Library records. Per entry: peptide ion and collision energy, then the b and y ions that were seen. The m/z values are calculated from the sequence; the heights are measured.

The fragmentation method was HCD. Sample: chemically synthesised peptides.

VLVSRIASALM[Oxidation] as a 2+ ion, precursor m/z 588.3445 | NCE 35
* mz 166.0532 intens 100 "y1"
* mz 213.1598 intens 28 "b2"
* mz 279.1373 intens 33 "y2"
* mz 312.2282 intens 1 "b3"
* mz 350.1744 intens 2 "y3"
* mz 399.2602 intens 1 "b4"
* mz 413.7609 intens 1 "b8^2"
* mz 437.2065 intens 3 "y4"
* mz 508.2436 intens 1 "y5"
* mz 555.3613 intens 12 "b5"
* mz 621.3276 intens 1 "y6"
* mz 668.4454 intens 4 "b6"
* mz 739.4825 intens 11 "b7"
* mz 777.4287 intens 2 "y7"
* mz 826.5145 intens 12 "b8"
* mz 864.4608 intens 12 "y8"
* mz 897.5516 intens 43 "b9"
* mz 963.5292 intens 22 "y9"
* mz 1010.6357 intens 22 "b10"
* mz 1076.6133 intens 3 "y10"

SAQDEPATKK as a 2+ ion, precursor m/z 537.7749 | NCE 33
* mz 147.1128 intens 17 "y1"
* mz 159.0764 intens 46 "b2"
* mz 272.6763 intens 6 "y5^2"
* mz 275.2078 intens 19 "y2"
* mz 287.1350 intens 11 "b3"
* mz 376.2554 intens 17 "y3"
* mz 402.1619 intens 10 "b4"
* mz 447.2926 intens 6 "y4"
* mz 458.7404 intens 31 "y8^2"
* mz 494.2589 intens 24 "y9^2"
* mz 531.2045 intens 5 "b5"
* mz 544.3453 intens 96 "y5"
* mz 673.3879 intens 33 "y6"
* mz 788.4149 intens 100 "y7"
* mz 916.4734 intens 40 "y8"

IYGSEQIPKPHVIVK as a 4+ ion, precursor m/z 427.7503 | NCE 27
* mz 147.1128 intens 21 "y1"
* mz 246.1812 intens 17 "y2"
* mz 277.1547 intens 14 "b2"
* mz 346.7263 intens 8 "y6^2"
* mz 359.2653 intens 9 "y3"
* mz 410.7738 intens 10 "y7^2"
* mz 458.9417 intens 14 "y12^3"
* mz 459.3002 intens 80 "y8^2"
* mz 477.9488 intens 49 "y13^3"
* mz 515.8422 intens 40 "y9^2"
* mz 532.3032 intens 42 "y14^3"
* mz 579.8715 intens 30 "y10^2"
* mz 644.3928 intens 30 "y11^2"
* mz 678.3093 intens 11 "b6"
* mz 687.9088 intens 36 "y12^2"
* mz 692.4454 intens 60 "y6"
* mz 716.4196 intens 100 "y13^2"
* mz 820.5403 intens 5 "y7"
* mz 917.5931 intens 36 "y8"

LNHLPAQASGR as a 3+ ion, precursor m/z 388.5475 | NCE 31
* mz 175.1190 intens 35 "y1"
* mz 232.1404 intens 13 "y2"
* mz 239.6423 intens 3 "b4^2"
* mz 288.1686 intens 17 "b5^2"
* mz 319.1725 intens 56 "y3"
* mz 323.6872 intens 9 "b6^2"
* mz 343.6826 intens 5 "y7^2"
* mz 365.1932 intens 68 "b3"
* mz 390.2096 intens 100 "y4"
* mz 478.2773 intens 47 "b4"
* mz 518.2681 intens 35 "y5"
* mz 575.3300 intens 11 "b5"
* mz 589.3052 intens 14 "y6"
* mz 646.3671 intens 18 "b6"
* mz 686.3580 intens 6 "y7"

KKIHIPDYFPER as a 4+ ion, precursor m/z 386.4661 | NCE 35
* mz 129.1022 intens 18 "b2^2"
* mz 175.1190 intens 44 "y1"
* mz 201.1108 intens 14 "y3^2"
* mz 257.1972 intens 1 "b2"
* mz 274.6450 intens 1 "y4^2"
* mz 304.1616 intens 14 "y2"
* mz 310.7158 intens 4 "b5^2"
* mz 359.2421 intens 1 "b6^2"
* mz 370.2813 intens 1 "b3"
* mz 401.2143 intens 100 "y3"
* mz 416.7556 intens 16 "b7^2"
* mz 498.2873 intens 9 "b8^2"
* mz 507.3402 intens 5 "b4"
* mz 548.2827 intens 3 "y4"
* mz 620.4243 intens 10 "b5"
* mz 832.5040 intens 4 "b7"

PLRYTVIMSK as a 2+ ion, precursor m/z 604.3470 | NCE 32
* mz 147.1128 intens 56 "y1"
* mz 211.1441 intens 2 "b2"
* mz 234.1448 intens 97 "y2"
* mz 316.1818 intens 6 "b5^2"
* mz 365.1853 intens 47 "y3"
* mz 365.7159 intens 16 "b6^2"
* mz 367.2452 intens 7 "b3"
* mz 422.2580 intens 18 "b7^2"
* mz 478.2694 intens 13 "y4"
* mz 487.7782 intens 4 "b8^2"
* mz 530.3085 intens 2 "b4"
* mz 531.2943 intens 4 "b9^2"
* mz 555.8206 intens 1 "y9^2"
* mz 577.3378 intens 3 "y5"
* mz 631.3562 intens 10 "b5"
* mz 678.3855 intens 1 "y6"
* mz 730.4246 intens 74 "b6"
* mz 843.5087 intens 100 "b7"
* mz 974.5492 intens 73 "b8"
* mz 997.5499 intens 2 "y8"
* mz 1061.5812 intens 26 "b9"
* mz 1110.6340 intens 2 "y9"

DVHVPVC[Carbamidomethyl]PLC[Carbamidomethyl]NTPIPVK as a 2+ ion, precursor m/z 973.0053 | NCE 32
* mz 147.1128 intens 4 "y1"
* mz 343.2340 intens 13 "y3"
* mz 352.1616 intens 100 "b3"
* mz 451.2299 intens 20 "b4"
* mz 553.3708 intens 6 "y5"
* mz 797.4282 intens 1 "y14^2"
* mz 928.4921 intens 2 "y8"
* mz 1138.6289 intens 7 "y10"
* mz 1298.6595 intens 4 "y11"
* mz 1494.7808 intens 33 "y13"
* mz 1593.8491 intens 4 "y14"

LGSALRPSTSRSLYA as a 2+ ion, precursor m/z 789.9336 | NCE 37
* mz 171.1128 intens 21 "b2"
* mz 253.1183 intens 25 "y2"
* mz 258.1448 intens 22 "b3"
* mz 329.1819 intens 22 "b4"
* mz 442.2534 intens 7 "b9^2"
* mz 442.2660 intens 7 "b5"
* mz 563.8200 intens 17 "b11^2"
* mz 598.3671 intens 23 "b6"
* mz 745.4097 intens 11 "b14^2"
* mz 883.4996 intens 6 "b9"
* mz 981.5000 intens 100 "y9"

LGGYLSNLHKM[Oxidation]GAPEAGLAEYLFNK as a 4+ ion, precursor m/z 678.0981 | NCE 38
* mz 131.0815 intens 5 "y2^2"
* mz 147.1128 intens 46 "y1"
* mz 171.1128 intens 49 "b2"
* mz 228.1343 intens 39 "b3"
* mz 261.1557 intens 92 "y2"
* mz 261.1577 intens 92 "y4^2"
* mz 391.1976 intens 64 "b4"
* mz 408.2242 intens 100 "y3"
* mz 504.2816 intens 13 "b5"
* mz 521.3082 intens 57 "y4"
* mz 679.8479 intens 9 "b13^2"
* mz 684.3715 intens 62 "y5"
* mz 813.4141 intens 52 "y6"
* mz 828.4141 intens 13 "b16^2"
* mz 856.9249 intens 20 "b17^2"
* mz 884.4512 intens 82 "y7"
* mz 913.4669 intens 11 "b18^2"
* mz 955.4996 intens 11 "b9"
* mz 1054.5568 intens 13 "y9"
* mz 1125.5939 intens 10 "y10"

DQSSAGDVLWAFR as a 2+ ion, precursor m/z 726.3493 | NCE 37
* mz 175.1190 intens 32 "y1"
* mz 244.0928 intens 100 "b2"
* mz 322.1874 intens 19 "y2"
* mz 331.1248 intens 18 "b3"
* mz 393.2245 intens 40 "y3"
* mz 418.1569 intens 7 "b4"
* mz 579.3038 intens 48 "y4"
* mz 692.3879 intens 43 "y5"
* mz 791.4563 intens 76 "y6"
* mz 906.4832 intens 20 "y7"
* mz 963.5047 intens 92 "y8"
* mz 1034.5417 intens 54 "y9"
* mz 1121.5739 intens 52 "y10"
* mz 1208.6058 intens 79 "y11"

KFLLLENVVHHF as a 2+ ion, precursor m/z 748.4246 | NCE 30
* mz 166.0863 intens 2 "y1"
* mz 276.1707 intens 20 "b2"
* mz 303.1452 intens 100 "y2"
* mz 389.2547 intens 26 "b3"
* mz 440.2041 intens 57 "y3"
* mz 497.7589 intens 3 "y8^2"
* mz 502.3388 intens 27 "b4"
* mz 539.2725 intens 17 "y4"
* mz 554.3009 intens 4 "y9^2"
* mz 597.3557 intens 8 "b10^2"
* mz 610.8430 intens 8 "y10^2"
* mz 615.4229 intens 15 "b5"
* mz 638.3409 intens 6 "y5"
* mz 665.8851 intens 17 "b11^2"
* mz 684.3771 intens 6 "y11^2"
* mz 744.4655 intens 7 "b6"
* mz 752.3839 intens 17 "y6"
* mz 858.5084 intens 4 "b7"
* mz 881.4265 intens 29 "y7"
* mz 957.5768 intens 11 "b8"
* mz 994.5105 intens 39 "y8"
* mz 1056.6451 intens 18 "b9"
* mz 1107.5946 intens 29 "y9"
* mz 1193.7041 intens 27 "b10"
* mz 1220.6786 intens 23 "y10"
* mz 1367.7471 intens 4 "y11"